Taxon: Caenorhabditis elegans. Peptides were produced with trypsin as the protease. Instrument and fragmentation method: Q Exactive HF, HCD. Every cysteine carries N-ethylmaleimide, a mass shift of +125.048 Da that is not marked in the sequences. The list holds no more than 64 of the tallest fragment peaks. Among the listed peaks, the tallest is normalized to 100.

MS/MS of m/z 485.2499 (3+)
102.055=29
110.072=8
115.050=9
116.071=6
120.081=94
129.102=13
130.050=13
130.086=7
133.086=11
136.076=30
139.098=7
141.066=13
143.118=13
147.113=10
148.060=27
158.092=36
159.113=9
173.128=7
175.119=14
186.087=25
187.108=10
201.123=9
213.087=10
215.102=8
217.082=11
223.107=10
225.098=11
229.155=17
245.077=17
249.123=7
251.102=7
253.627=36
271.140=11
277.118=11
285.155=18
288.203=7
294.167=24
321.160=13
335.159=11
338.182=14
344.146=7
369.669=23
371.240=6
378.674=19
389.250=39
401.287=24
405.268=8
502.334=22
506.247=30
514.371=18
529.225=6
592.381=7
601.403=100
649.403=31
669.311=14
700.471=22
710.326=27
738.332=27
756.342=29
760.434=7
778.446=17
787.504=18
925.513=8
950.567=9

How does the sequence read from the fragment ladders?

The uncharged mass of the precursor at m/z 485.2499 (3+) is 1452.728 Da.

y ions: C-terminus first, starting mass water plus a proton (19.018):
y1 147.113: +128.095 = K
y? 389.250: +242.137 = maybe E + L/I, or K + N; order not shown
y? 502.334: +113.084 = L/I
y? 649.403: +147.069 = F
y? 778.446: +129.043 = E
y? 925.513: +147.067 = F
Step from the last y ion to MH+: 528.22 = a gap that this step does not resolve

The b series is read from the N-terminus and starts from a proton (1.007):
b2 186.087: +185.080 = maybe A + N, or G + Q; order not shown
b3 285.155: +99.068 = V
b5 529.225: +244.070 = maybe D + E, or M(+15.99) + P; order not shown

Putting the steps together: {185.080}V{244.070}FEFL{242.137}K. This is not a full sequence. L = Leu or Ile.

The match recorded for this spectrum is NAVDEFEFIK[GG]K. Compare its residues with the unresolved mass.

NA weighs 185.080, for the gap of 185.080.
DE weighs 244.070, for the gap of 244.070.
K[GG] weighs 242.138, for the gap of 242.137.
The whole peptide comes to 1452.725 Da, against 1452.728 measured.

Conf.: firm, 99%
Explained peaks:
102.06: E immonium
120.08: F immonium
129.10: y1-H2O
130.09: y1-NH3
147.11: y1
158.09: a2
186.09: b2
285.16: b3
344.15: internal-VDE
371.24: y2-H2O
389.25: y2
502.33: y3
529.23: b5
649.40: y4
760.43: y5-H2O
778.45: y5
925.51: y6